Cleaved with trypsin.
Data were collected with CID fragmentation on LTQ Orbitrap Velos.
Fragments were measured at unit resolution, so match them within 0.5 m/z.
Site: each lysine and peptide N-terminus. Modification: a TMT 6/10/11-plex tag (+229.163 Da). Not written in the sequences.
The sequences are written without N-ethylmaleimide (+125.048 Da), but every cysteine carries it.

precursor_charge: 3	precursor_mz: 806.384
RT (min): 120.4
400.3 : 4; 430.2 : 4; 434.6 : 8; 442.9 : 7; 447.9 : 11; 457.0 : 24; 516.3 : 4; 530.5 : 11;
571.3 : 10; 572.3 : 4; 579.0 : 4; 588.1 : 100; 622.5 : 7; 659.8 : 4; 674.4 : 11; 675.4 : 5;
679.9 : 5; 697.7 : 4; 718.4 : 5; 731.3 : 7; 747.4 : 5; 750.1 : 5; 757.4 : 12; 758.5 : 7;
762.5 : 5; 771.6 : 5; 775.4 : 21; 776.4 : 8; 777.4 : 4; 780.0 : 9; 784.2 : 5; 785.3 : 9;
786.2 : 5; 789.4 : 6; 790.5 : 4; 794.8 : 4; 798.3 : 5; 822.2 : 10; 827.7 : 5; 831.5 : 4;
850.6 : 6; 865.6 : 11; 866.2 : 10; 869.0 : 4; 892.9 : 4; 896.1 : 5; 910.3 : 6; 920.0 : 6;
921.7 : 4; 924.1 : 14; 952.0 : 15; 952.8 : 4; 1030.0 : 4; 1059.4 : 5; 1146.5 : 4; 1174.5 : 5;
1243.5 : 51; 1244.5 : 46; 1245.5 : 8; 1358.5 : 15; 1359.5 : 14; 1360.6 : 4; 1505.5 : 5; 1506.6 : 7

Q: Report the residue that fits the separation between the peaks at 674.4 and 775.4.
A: The separation is 101.0, consistent with threonine (T) at residue mass 101.0.

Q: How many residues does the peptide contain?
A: Its length is 17 residues.

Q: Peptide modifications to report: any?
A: Nope.

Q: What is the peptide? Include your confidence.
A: EAPFTHFDPSCLFPACR, probability 99%

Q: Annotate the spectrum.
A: 430.2: b2; 457.0: b6++; 530.5: b7++ or y7++; 571.3: y4; 572.3: y4 iso1; 588.1: b8++; 622.5: y9++; 674.4: b4; 675.4: b4 iso1; 718.4: y5; 757.4: b5-H2O; 758.5: b5-H2O iso1; 775.4: b5; 776.4: b5 iso1; 785.3: b11-H2O++ or b11-NH3++; 822.2: y12++; 831.5: y6; 850.6: b12++; 924.1: b13++; 1030.0: y16++; 1146.5: y8; 1174.5: b8; 1243.5: y9; 1244.5: y9 iso1; 1358.5: y10 or b10; 1505.5: y11

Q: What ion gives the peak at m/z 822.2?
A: The peak at m/z 822.2 is the ion y12++, which here means the last 12 residues (HFDPSCLFPACR), charge 2+.